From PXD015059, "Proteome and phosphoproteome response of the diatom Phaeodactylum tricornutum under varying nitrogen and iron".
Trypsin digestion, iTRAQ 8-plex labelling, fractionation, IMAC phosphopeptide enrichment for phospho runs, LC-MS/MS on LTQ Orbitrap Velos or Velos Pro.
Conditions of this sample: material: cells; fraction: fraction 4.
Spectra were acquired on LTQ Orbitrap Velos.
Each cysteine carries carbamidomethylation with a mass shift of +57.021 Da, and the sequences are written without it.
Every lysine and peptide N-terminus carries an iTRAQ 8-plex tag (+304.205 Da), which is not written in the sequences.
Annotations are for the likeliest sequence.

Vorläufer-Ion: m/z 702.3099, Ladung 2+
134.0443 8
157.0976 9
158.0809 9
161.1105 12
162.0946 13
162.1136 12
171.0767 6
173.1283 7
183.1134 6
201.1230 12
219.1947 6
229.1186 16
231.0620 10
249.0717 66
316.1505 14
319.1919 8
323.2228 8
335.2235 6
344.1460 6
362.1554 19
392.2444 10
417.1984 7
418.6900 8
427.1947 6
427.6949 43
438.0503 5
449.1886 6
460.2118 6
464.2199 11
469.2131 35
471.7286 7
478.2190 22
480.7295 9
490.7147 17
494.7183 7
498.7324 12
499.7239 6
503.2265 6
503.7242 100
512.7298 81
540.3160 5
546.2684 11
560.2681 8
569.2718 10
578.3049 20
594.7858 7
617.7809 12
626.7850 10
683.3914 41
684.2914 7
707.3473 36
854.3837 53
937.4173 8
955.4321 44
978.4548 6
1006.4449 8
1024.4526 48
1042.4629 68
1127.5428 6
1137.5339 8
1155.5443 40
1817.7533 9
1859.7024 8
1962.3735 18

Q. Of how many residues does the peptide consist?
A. The peptide has 10 residues.

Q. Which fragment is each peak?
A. {"y1 +D": 134.0443, "y2 +D": 249.0717, "y3 +L": 362.1554, "y4 +S": 449.1886, "b1 +S": 392.2444, "b3 +GE": 578.3049, "b4 +E": 707.3473, "b5 +M(ox)": 854.3837, "b6 +T": 955.4321, "b7 +S": 1042.4629, "b8 +L": 1155.5443, "y2-18": 231.0620, "y3-18": 344.1460, "b6-18": 937.4173, "b7-64": 978.4548, "b7-18": 1024.4526, "b8-18": 1137.5339, "a8": 1127.5428, "int(SLD)": 316.1505, "int(TSLD)": 417.1984}

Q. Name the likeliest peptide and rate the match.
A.
  SGEEM(ox)TSLDD	99%